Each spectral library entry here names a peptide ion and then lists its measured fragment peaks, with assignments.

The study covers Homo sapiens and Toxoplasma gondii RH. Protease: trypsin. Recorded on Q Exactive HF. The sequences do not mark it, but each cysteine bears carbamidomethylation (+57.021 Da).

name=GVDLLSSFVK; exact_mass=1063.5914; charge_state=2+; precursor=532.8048
peak_mz & INTENSITY & ion \\
102.06 & 1 &  \\
103.05 & 1 &  \\
110.07 & 9 &  \\
115.09 & 1 &  \\
116.07 & 1 &  \\
120.08 & 27 & imm F \\
129.10 & 30 & a2 \\
130.07 & 2 &  \\
130.09 & 5 & y1-NH3 \\
136.08 & 15 &  \\
141.10 & 1 &  \\
144.08 & 2 &  \\
147.11 & 10 & y1 \\
155.08 & 3 &  \\
157.10 & 9 & b2 \\
158.09 & 3 &  \\
159.09 & 5 &  \\
165.10 & 1 &  \\
174.06 & 2 &  \\
175.12 & 19 &  \\
189.09 & 2 &  \\
191.12 & 1 &  \\
195.11 & 2 &  \\
197.13 & 4 &  \\
201.12 & 17 & internal LS \\
202.08 & 1 &  \\
204.13 & 3 &  \\
207.11 & 3 & internal SF-CO \\
215.14 & 3 &  \\
221.08 & 2 &  \\
225.04 & 3 &  \\
227.18 & 3 & internal LL \\
229.12 & 6 & internal DL \\
233.13 & 2 &  \\
233.17 & 6 &  \\
235.11 & 4 & internal SF \\
237.16 & 2 &  \\
239.09 & 2 &  \\
240.13 & 2 &  \\
242.15 & 4 &  \\
244.17 & 2 &  \\
245.13 & 3 &  \\
247.11 & 2 &  \\
253.09 & 4 &  \\
258.15 & 3 &  \\
261.16 & 5 &  \\
268.13 & 4 &  \\
270.15 & 2 &  \\
272.12 & 21 & b3 \\
272.17 & 2 &  \\
282.18 & 4 &  \\
286.14 & 2 &  \\
288.20 & 11 &  \\
292.13 & 3 &  \\
294.18 & 4 &  \\
304.13 & 8 & internal SSF-H2O \\
305.91 & 2 &  \\
315.17 & 3 &  \\
322.14 & 6 & internal SSF \\
325.19 & 3 &  \\
340.19 & 5 &  \\
342.20 & 11 & internal DLL \\
357.22 & 5 & a4 \\
367.68 & 6 &  \\
374.22 & 4 &  \\
385.21 & 5 & b4 \\
393.26 & 6 & y3 \\
399.16 & 3 &  \\
402.24 & 7 &  \\
404.25 & 3 &  \\
407.23 & 6 &  \\
411.23 & 5 &  \\
429.28 & 11 &  \\
439.22 & 5 &  \\
448.68 & 4 &  \\
480.28 & 16 & y4 \\
482.92 & 6 &  \\
486.24 & 7 &  \\
546.26 & 7 &  \\
567.32 & 73 & y5 \\
579.30 & 17 &  \\
581.73 & 10 &  \\
600.23 & 14 &  \\
669.75 & 10 &  \\
680.40 & 72 & y6 \\
732.41 & 22 &  \\
754.36 & 13 &  \\
791.42 & 14 &  \\
793.48 & 19 & y7 \\
806.45 & 56 &  \\
878.31 & 22 &  \\
908.51 & 100 & y8 \\
914.57 & 15 &  \\
1025.39 & 54 &  \\
Conf.: 99%

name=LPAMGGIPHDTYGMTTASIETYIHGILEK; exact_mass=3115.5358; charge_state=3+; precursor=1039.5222
peak_mz & INTENSITY & ion \\
120.08 & 1 &  \\
129.10 & 1 & y1-H2O \\
136.08 & 1 & imm Y \\
141.10 & 1 & internal PA-CO \\
147.11 & 1 & y1 \\
169.10 & 2 & internal PA \\
175.12 & 1 &  \\
183.15 & 3 & a2 \\
211.14 & 3 & b2 \\
213.09 & 1 &  \\
215.14 & 1 & internal IE-CO \\
235.12 & 2 & internal PH \\
240.14 & 1 &  \\
243.14 & 1 & internal IE \\
258.15 & 2 & y2-H2O \\
276.16 & 2 & y2 \\
282.18 & 6 & b3 \\
283.14 & 2 &  \\
300.14 & 3 & internal PAM \\
305.86 & 1 &  \\
308.17 & 3 & internal IHG \\
338.18 & 2 &  \\
343.16 & 2 &  \\
350.15 & 3 & internal PHD \\
357.16 & 2 & internal PAMG \\
385.23 & 2 & a4 \\
389.24 & 4 & y3 \\
413.22 & 2 & b4 \\
421.26 & 4 & internal IHGI \\
451.19 & 2 & internal PHDT \\
495.75 & 3 &  \\
499.27 & 8 & a6 \\
527.27 & 22 & b6 \\
536.77 & 3 & b11-H2O^2 \\
550.30 & 3 &  \\
559.35 & 25 & y5 \\
577.27 & 4 &  \\
612.35 & 14 & a7 \\
627.30 & 4 & b12^2 \\
640.35 & 29 & b7 \\
644.30 & 4 &  \\
655.82 & 27 & b13^2 \\
664.80 & 6 &  \\
671.28 & 7 & internal PHDTYG \\
674.33 & 4 &  \\
679.38 & 5 & y6-NH3 \\
683.33 & 6 &  \\
696.41 & 61 & y6 \\
699.32 & 5 &  \\
706.82 & 18 &  \\
747.83 & 20 &  \\
757.34 & 9 &  \\
804.38 & 5 &  \\
804.88 & 12 &  \\
809.49 & 34 & y7 \\
814.41 & 12 &  \\
854.42 & 9 &  \\
883.41 & 17 &  \\
892.41 & 30 & b18-H2O^2 \\
893.53 & 5 &  \\
901.43 & 8 & b18^2 \\
927.50 & 17 &  \\
933.46 & 8 &  \\
972.56 & 14 & y8 \\
989.49 & 15 & b10 \\
1056.53 & 14 &  \\
1073.59 & 64 & y9 \\
1081.55 & 11 &  \\
1100.48 & 12 &  \\
1144.47 & 19 &  \\
1184.62 & 25 & y10-H2O \\
1197.56 & 13 &  \\
1202.64 & 90 & y10 \\
1239.09 & 37 & y22^2 \\
1315.73 & 21 & y11 \\
1359.65 & 17 &  \\
1402.75 & 100 & y12 \\
1409.73 & 19 &  \\
1441.67 & 18 & b14 \\
1473.78 & 46 & y13 \\
1574.82 & 21 &  \\
1676.89 & 20 &  \\
Conf.: 99%

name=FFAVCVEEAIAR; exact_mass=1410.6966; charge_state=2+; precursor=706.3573
peak_mz & INTENSITY & ion \\
110.07 & 2 &  \\
120.08 & 8 & imm F \\
129.10 & 4 &  \\
130.09 & 2 &  \\
136.08 & 5 &  \\
143.12 & 2 &  \\
144.08 & 3 &  \\
147.11 & 3 &  \\
166.09 & 2 &  \\
171.10 & 6 &  \\
173.13 & 2 &  \\
175.12 & 5 & y1 \\
199.18 & 3 &  \\
201.12 & 2 &  \\
204.13 & 2 &  \\
227.18 & 7 &  \\
242.15 & 7 &  \\
261.16 & 2 &  \\
267.15 & 9 & a2 \\
284.13 & 3 &  \\
288.20 & 2 &  \\
295.14 & 11 & b2 \\
297.16 & 3 &  \\
310.12 & 2 &  \\
313.19 & 4 &  \\
322.19 & 2 &  \\
326.17 & 2 &  \\
327.14 & 2 &  \\
332.16 & 2 &  \\
340.26 & 2 &  \\
347.17 & 6 &  \\
348.15 & 2 &  \\
351.20 & 3 &  \\
366.18 & 12 & b3 \\
444.22 & 2 &  \\
448.23 & 2 &  \\
456.23 & 2 &  \\
458.30 & 3 &  \\
469.31 & 2 &  \\
478.27 & 2 &  \\
484.26 & 3 &  \\
494.34 & 2 &  \\
495.25 & 5 &  \\
497.25 & 3 &  \\
519.28 & 4 &  \\
539.36 & 4 &  \\
543.23 & 3 &  \\
559.32 & 5 &  \\
562.25 & 2 &  \\
572.31 & 3 &  \\
590.31 & 5 &  \\
595.31 & 4 &  \\
611.31 & 6 &  \\
632.37 & 4 &  \\
635.32 & 5 &  \\
638.28 & 2 &  \\
643.30 & 3 &  \\
656.33 & 3 &  \\
661.35 & 8 &  \\
670.32 & 5 &  \\
672.35 & 7 &  \\
681.33 & 8 &  \\
688.36 & 26 & y6 \\
696.86 & 10 &  \\
699.35 & 4 &  \\
704.41 & 39 &  \\
726.35 & 3 &  \\
731.32 & 4 &  \\
734.35 & 3 &  \\
737.34 & 3 &  \\
744.34 & 4 &  \\
752.36 & 5 &  \\
758.39 & 4 &  \\
771.37 & 4 &  \\
787.43 & 30 & y7 \\
789.46 & 17 &  \\
798.39 & 22 &  \\
805.45 & 23 &  \\
809.41 & 8 &  \\
813.37 & 14 &  \\
815.36 & 5 &  \\
823.46 & 6 &  \\
837.40 & 4 &  \\
844.44 & 4 &  \\
852.43 & 19 &  \\
861.44 & 7 &  \\
869.46 & 5 &  \\
911.44 & 7 &  \\
930.44 & 9 & y8-NH3 \\
938.44 & 13 &  \\
947.46 & 100 & y8 \\
957.49 & 6 &  \\
968.51 & 7 &  \\
983.47 & 11 &  \\
999.50 & 6 &  \\
1027.52 & 16 &  \\
1046.53 & 47 & y9 \\
1087.53 & 9 &  \\
1117.57 & 64 & y10 \\
1141.55 & 12 &  \\
Conf.: 99%

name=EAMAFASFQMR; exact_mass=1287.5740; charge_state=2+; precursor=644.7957
peak_mz & INTENSITY & ion \\
110.07 & 2 &  \\
120.08 & 4 & imm F \\
127.09 & 2 &  \\
129.10 & 3 &  \\
136.08 & 3 &  \\
147.11 & 2 &  \\
155.08 & 2 &  \\
159.09 & 1 &  \\
175.11 & 16 &  \\
191.12 & 1 & internal AF-CO \\
199.18 & 2 &  \\
201.09 & 7 & b2 \\
201.12 & 2 &  \\
203.09 & 4 &  \\
211.15 & 2 &  \\
215.14 & 2 &  \\
219.11 & 1 & internal AF \\
221.13 & 4 &  \\
225.12 & 2 &  \\
228.13 & 1 &  \\
231.06 & 2 &  \\
235.14 & 2 &  \\
240.13 & 1 &  \\
243.13 & 2 &  \\
244.17 & 1 &  \\
249.12 & 2 &  \\
254.15 & 1 &  \\
256.17 & 3 &  \\
258.14 & 2 &  \\
273.07 & 2 &  \\
274.12 & 1 &  \\
284.20 & 1 &  \\
289.13 & 2 & y2-NH3 \\
298.14 & 1 &  \\
300.16 & 1 &  \\
314.12 & 10 & b3-H2O \\
316.17 & 1 &  \\
324.08 & 1 &  \\
332.13 & 5 & b3 \\
340.19 & 4 &  \\
371.19 & 1 &  \\
379.21 & 1 &  \\
385.15 & 4 & b4-H2O \\
388.10 & 3 &  \\
400.17 & 1 &  \\
415.19 & 1 &  \\
416.27 & 1 &  \\
417.19 & 2 & y3-NH3 \\
434.22 & 2 & y3 \\
440.29 & 3 &  \\
446.21 & 1 &  \\
448.26 & 2 &  \\
455.17 & 1 &  \\
469.22 & 2 &  \\
482.24 & 1 &  \\
486.29 & 35 &  \\
533.30 & 8 &  \\
548.23 & 1 &  \\
551.26 & 2 &  \\
572.23 & 1 &  \\
581.29 & 9 & y4 \\
588.31 & 1 &  \\
591.25 & 1 &  \\
620.33 & 7 &  \\
627.33 & 3 &  \\
642.38 & 14 &  \\
651.30 & 2 &  \\
655.29 & 2 &  \\
660.36 & 2 &  \\
668.32 & 41 & y5 \\
675.35 & 2 &  \\
704.38 & 2 &  \\
721.34 & 4 & y6-H2O \\
732.35 & 2 &  \\
739.36 & 74 & y6 \\
754.36 & 7 &  \\
756.41 & 21 &  \\
760.41 & 4 &  \\
767.39 & 10 &  \\
779.37 & 3 &  \\
815.39 & 3 &  \\
817.47 & 2 &  \\
836.40 & 4 &  \\
841.52 & 18 &  \\
842.50 & 9 &  \\
878.44 & 4 &  \\
886.43 & 100 & y7 \\
891.42 & 7 &  \\
895.43 & 3 &  \\
918.52 & 3 &  \\
940.45 & 4 &  \\
953.49 & 7 &  \\
957.46 & 75 & y8 \\
971.54 & 11 &  \\
1004.49 & 8 &  \\
1023.55 & 8 &  \\
1040.50 & 13 &  \\
1061.52 & 9 &  \\
1065.52 & 5 &  \\
1088.51 & 29 & y9 \\
Conf.: 99%